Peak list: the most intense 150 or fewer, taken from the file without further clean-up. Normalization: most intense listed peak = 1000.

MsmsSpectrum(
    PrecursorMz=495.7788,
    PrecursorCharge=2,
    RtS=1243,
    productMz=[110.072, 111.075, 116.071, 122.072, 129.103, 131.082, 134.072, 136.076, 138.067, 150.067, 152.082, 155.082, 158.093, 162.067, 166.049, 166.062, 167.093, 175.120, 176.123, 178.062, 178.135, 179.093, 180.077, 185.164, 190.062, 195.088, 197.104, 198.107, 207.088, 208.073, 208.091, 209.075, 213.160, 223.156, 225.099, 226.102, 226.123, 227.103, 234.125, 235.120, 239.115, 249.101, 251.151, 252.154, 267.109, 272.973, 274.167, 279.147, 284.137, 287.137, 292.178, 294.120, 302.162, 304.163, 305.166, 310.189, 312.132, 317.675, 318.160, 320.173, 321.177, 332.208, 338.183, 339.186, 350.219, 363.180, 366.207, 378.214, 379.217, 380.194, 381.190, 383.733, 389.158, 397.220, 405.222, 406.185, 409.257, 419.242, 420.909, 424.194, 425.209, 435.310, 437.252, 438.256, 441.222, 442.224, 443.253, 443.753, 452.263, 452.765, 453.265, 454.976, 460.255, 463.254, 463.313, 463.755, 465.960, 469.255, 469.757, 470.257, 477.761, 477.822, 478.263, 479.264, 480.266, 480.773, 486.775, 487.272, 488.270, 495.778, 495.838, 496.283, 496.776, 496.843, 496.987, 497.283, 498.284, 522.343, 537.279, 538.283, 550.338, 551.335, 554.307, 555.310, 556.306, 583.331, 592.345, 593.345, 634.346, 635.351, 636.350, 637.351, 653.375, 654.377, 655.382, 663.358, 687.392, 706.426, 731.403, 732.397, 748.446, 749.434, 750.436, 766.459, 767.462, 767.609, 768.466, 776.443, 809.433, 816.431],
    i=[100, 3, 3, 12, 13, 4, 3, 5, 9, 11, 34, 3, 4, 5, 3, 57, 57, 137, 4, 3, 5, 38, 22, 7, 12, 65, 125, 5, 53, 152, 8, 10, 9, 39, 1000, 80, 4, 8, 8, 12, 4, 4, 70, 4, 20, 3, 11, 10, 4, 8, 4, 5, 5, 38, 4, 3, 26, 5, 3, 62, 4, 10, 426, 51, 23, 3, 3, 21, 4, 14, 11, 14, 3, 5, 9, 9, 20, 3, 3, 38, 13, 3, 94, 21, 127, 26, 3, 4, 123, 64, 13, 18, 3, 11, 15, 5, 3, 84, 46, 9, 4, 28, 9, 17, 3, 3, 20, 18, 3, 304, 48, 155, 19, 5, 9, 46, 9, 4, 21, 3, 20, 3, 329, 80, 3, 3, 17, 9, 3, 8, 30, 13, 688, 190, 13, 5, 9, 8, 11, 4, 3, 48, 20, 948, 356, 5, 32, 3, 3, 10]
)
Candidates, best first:
1) SHLVLHQ(deam)R, 0.70
Precursor neutral mass: 989.543 Da
Fragment ions: imm H 110.072 | imm H isotope 111.075 | y1-NH3 158.093 | y1 175.120 | y1 isotope 176.123 | int. LV-CO 185.164 | a2 197.104 | a2 isotope 198.107 | b2-H2O 207.088 | b2-H2O isotope 208.091 | int. LV 213.160 | int. HL-CO 223.156 | b2 225.099 | b2 isotope 226.102 | b2 2nd isotope 227.103 | int. HQ(deam)-CO 239.115 | int. HL 251.151 | int. HL isotope 252.154 | int. HQ(deam) 267.109 | y2-NH3 287.137 | y2 304.163 | y2 isotope 305.166 | a3 310.189 | b3-H2O 320.173 | b3-H2O isotope 321.177 | b3 338.183 | b3 isotope 339.186 | int. HLV 350.219 | int. LHQ(deam) 380.194 | y6++ 383.733 | a4 409.257 | b4-H2O 419.242 | y3-NH3 424.194 | b4 437.252 | b4 isotope 438.256 | y3 441.222 | y3 isotope 442.224 | y7-NH3++ 443.753 | y7++ 452.263 | y7++ isotope 452.765 | y7++ 2nd isotope 453.265 | int. VLHQ(deam) 479.264 | int. VLHQ(deam) isotope 480.266 | precursor-H2O++ 486.775 | precursor++ 495.778 | precursor++ isotope 496.283 | a5 522.343 | y4-NH3 537.279 | y4-NH3 isotope 538.283 | b5 550.338 | y4 554.307 | y4 isotope 555.310 | y5-NH3 636.350 | y5-NH3 isotope 637.351 | y5 653.375 | y5 isotope 654.377 | y5 2nd isotope 655.382 | b6 687.392 | y6-NH3 749.434 | y6-NH3 isotope 750.436 | y6 766.459 | y6 isotope 767.462 | y6 2nd isotope 768.466 | b7 816.431

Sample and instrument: Sample origin: Homo sapiens. The protein sample was treated with trypsin for digestion. Which fragmentation method? HCD.